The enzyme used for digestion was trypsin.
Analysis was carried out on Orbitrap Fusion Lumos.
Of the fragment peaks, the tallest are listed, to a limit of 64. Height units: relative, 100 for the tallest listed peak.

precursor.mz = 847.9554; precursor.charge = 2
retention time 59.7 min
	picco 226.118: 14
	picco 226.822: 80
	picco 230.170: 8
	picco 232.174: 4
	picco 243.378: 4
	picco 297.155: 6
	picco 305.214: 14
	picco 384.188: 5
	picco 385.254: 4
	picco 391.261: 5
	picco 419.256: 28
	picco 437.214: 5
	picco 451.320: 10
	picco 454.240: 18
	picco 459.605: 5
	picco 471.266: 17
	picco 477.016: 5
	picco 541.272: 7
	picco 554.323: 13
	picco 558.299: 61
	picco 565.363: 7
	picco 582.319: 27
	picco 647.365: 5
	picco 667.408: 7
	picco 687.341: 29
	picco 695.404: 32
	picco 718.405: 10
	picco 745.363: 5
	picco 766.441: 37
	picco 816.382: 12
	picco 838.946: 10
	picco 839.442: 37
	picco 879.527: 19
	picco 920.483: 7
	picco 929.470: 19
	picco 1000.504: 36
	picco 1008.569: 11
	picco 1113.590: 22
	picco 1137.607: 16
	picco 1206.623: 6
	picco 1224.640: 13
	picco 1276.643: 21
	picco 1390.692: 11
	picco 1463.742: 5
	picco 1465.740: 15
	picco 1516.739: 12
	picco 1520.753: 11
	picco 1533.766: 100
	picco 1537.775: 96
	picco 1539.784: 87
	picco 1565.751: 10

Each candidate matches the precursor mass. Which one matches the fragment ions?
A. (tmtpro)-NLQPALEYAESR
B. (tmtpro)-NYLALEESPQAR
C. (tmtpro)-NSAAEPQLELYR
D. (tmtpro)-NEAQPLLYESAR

B ((tmtpro)-NYLALEESPQAR). b and y ions matched in the spectrum: 2 for A, 16 for B, 2 for C and 2 for D.

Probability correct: 0.99
Fragment assignments: 471.266 -> y4, 558.299 -> y5, 687.341 -> y6, 816.382 -> y7, 929.470 -> y8, 1000.504 -> y9, 1113.590 -> y10, 1276.643 -> y11, 419.256 -> b1, 582.319 -> b2, 695.404 -> b3, 766.441 -> b4, 879.527 -> b5, 1008.569 -> b6, 1137.607 -> b7, 1224.640 -> b8, 454.240 -> y4-NH3, 541.272 -> y5-NH3, 1206.623 -> b8-H2O, 391.261 -> a1, 554.323 -> a2, 667.408 -> a3, 838.946 -> p-H2O^2, 839.442 -> p-NH3^2, 226.118 -> internal-PQ, 297.155 -> internal-PQA, 384.188 -> internal-SPQA, 305.214 -> whole tag